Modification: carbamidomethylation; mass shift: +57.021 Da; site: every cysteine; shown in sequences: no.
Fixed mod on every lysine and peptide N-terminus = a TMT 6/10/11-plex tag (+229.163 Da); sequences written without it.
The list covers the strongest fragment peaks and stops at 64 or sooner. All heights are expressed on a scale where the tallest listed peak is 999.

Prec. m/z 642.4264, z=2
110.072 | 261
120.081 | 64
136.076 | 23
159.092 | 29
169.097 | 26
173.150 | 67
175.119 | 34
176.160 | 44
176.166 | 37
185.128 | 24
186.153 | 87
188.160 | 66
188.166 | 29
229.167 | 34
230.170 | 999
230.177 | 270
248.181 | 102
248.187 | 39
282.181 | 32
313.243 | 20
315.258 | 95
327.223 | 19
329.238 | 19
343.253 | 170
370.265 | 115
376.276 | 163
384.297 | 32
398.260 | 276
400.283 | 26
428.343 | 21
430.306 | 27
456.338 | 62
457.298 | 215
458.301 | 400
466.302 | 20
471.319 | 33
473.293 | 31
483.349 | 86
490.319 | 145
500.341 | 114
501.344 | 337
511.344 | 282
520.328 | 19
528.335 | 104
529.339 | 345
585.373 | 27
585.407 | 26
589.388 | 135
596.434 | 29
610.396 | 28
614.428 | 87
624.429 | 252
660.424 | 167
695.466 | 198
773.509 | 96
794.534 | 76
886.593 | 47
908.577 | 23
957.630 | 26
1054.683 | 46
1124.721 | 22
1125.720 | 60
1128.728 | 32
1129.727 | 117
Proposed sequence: PALLAVNK
Chance of being right: 99%
Formula: C54[13C]8H108N12[15N]2O14
Monoisotopic mass: 1282.8379 Da
Mass error: +0.3 ppm
Backbone bonds with an ion: 7 of 7
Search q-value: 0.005
Species: Homo sapiens
Peak assignments: 230.170: tag ion, 327.223: b1, 370.265: a2, 376.276: y1, 398.260: b2, 473.293: y2-NH3, 483.349: a3, 490.319: y2, 511.344: b3, 589.388: y3, 596.434: a4, 624.429: b4, 660.424: y4, 695.466: b5, 773.509: y5, 794.534: b6, 886.593: y6, 908.577: b7, 957.630: y7

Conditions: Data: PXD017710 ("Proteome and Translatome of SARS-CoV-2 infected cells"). Sample source (organism): Homo sapiens. Conditions of this sample: run type: fraction series; material: cells; fraction: 8. Cleavage enzyme: trypsin. The peptide ions were fragmented by HCD; the mass spectrometer was Q Exactive HF.